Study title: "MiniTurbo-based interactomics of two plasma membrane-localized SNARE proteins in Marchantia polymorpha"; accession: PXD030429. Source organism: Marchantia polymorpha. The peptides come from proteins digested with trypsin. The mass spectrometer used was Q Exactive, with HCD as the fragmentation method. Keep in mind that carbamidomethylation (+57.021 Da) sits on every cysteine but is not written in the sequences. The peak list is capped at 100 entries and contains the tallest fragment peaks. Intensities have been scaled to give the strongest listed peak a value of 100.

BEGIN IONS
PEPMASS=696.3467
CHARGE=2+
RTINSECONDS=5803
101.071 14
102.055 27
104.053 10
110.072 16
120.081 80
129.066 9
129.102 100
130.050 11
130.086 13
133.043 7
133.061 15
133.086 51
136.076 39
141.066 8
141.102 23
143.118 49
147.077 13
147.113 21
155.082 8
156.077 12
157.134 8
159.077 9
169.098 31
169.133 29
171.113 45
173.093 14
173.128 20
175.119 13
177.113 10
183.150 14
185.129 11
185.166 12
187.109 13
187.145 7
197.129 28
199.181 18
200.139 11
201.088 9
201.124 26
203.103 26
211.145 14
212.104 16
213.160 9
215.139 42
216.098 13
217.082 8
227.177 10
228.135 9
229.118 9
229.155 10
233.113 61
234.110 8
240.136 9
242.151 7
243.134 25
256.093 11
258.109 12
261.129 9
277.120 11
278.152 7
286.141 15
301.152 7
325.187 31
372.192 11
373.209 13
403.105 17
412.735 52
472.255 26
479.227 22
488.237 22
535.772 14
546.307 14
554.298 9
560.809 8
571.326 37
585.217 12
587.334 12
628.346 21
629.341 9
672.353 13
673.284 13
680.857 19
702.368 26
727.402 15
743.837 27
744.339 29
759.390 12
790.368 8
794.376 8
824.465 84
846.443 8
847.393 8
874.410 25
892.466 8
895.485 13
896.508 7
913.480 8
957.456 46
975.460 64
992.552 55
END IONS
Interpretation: NPIFVMGDTLAVD
Assignment confidence: 99%
Theoretical neutral mass: 1390.6803 Da | Precursor mass error: -1.0 ppm | Explained intensity: 23% | Cleavages seen: 9 of 12 | Precursor neutral mass: 1390.679 Da | Order not shown by the fragments: N1-P2, L10-A11, V12-D13
Marked peaks: imm(M) 104.05 | imm(F) 120.08 | b2 212.10 | y2 233.11 | y3-H2O 286.14 | b3 325.19 | b4 472.26 | b5-NH3 554.30 | b5 571.33 | b6 702.37 | b7 759.39 | b8 874.41 | b9-H2O 957.46 | b9 975.46